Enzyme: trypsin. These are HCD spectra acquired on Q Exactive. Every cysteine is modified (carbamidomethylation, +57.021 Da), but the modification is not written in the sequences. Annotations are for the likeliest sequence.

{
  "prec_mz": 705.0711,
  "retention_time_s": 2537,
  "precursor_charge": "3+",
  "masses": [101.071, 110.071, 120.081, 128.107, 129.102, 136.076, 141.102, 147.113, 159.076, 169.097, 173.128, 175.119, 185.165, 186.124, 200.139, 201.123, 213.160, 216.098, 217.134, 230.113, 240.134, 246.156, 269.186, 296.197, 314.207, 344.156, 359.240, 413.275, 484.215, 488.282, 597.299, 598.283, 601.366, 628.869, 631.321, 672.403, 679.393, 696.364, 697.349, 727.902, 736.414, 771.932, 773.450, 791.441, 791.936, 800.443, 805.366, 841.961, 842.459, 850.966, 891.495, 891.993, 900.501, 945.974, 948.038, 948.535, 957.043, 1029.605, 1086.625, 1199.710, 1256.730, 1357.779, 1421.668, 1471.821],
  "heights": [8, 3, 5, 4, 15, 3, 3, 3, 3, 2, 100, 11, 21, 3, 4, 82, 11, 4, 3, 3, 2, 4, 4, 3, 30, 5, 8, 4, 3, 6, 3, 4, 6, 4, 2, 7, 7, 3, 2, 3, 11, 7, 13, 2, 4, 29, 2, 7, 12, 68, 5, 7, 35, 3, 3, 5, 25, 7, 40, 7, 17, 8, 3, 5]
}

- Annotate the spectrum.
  [(175.119, "y1"), (246.156, "y2"), (359.240, "y3"), (488.282, "y4"), (601.366, "y5"), (672.403, "y6"), (773.450, "y7"), (1029.605, "y9"), (1086.625, "y10"), (1199.710, "y11"), (1256.730, "y12"), (628.869, "y12++"), (1357.779, "y13"), (679.393, "y13++"), (1471.821, "y14"), (736.414, "y14++"), (771.932, "y15++"), (800.443, "y16++"), (850.966, "y17++"), (900.501, "y18++"), (957.043, "y19++"), (201.123, "b2"), (314.207, "b3"), (413.275, "b4"), (727.902, "y14-NH3++"), (791.441, "y16-H2O++"), (791.936, "y16-NH3++"), (841.961, "y17-H2O++"), (842.459, "y17-NH3++"), (891.495, "y18-H2O++"), (891.993, "y18-NH3++"), (948.038, "y19-H2O++"), (948.535, "y19-NH3++"), (296.197, "b3-H2O"), (173.128, "a2"), (159.076, "internal-TG"), (185.165, "internal-VI-CO"), (186.124, "internal-GK"), (213.160, "internal-VI"), (216.098, "internal-NT"), (230.113, "internal-QT"), (344.156, "internal-TGAN"), (101.071, "Q immonium")]

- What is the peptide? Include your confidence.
  TVIVTGANTGIGKQTALELAR
How sure: 0.99